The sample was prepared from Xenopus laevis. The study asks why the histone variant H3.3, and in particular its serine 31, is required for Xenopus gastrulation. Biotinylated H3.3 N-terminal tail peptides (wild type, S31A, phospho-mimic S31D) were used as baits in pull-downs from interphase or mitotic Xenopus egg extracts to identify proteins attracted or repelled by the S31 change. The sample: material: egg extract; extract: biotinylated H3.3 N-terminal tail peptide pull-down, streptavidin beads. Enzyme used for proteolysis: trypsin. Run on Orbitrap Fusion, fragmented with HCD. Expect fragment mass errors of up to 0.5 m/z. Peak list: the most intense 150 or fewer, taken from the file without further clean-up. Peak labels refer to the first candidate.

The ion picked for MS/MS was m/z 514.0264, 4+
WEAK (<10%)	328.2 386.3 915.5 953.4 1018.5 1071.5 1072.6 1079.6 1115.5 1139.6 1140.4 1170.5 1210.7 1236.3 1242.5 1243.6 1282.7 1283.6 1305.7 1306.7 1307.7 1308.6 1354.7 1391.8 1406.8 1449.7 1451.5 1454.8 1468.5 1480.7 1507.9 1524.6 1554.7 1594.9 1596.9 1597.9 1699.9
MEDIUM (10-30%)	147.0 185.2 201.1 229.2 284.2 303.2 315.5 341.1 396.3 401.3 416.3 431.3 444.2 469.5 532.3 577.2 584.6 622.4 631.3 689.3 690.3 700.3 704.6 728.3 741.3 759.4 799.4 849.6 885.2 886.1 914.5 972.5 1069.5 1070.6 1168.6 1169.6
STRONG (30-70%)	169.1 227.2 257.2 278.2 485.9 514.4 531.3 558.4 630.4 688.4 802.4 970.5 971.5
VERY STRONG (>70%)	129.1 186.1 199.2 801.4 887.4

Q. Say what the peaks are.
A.
* 303.2 = y(2) +KR
* 416.3 = y(3) +I
* 531.3 = y(4) +D
* 630.4 = y(5) +V
* 759.4 = y(6) +E
* 970.5 = y(8) +PN
* 485.9 = y(8)^2
* 1069.5 = y(9) +V
* 1168.6 = y(10) +V
* 1305.7 = y(11) +H
* 1406.8 = y(12) +T
* 849.6 = y(15)^2 +SGF
* 885.2 = y(16)^2 +A
* 129.1 = b(2) +AG
* 186.1 = b(3) +G
* 741.3 = y(6)-H2O
* 953.4 = y(8)-NH3
* 328.2 = a(5)
* 532.3 = y(4)+i
* 971.5 = y(8)+i
* 1070.6 = y(9)+i
* 1169.6 = y(10)+i
* 1306.7 = y(11)+i

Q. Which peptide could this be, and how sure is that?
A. AGGVASGFTHVVPNEVDIKR - very high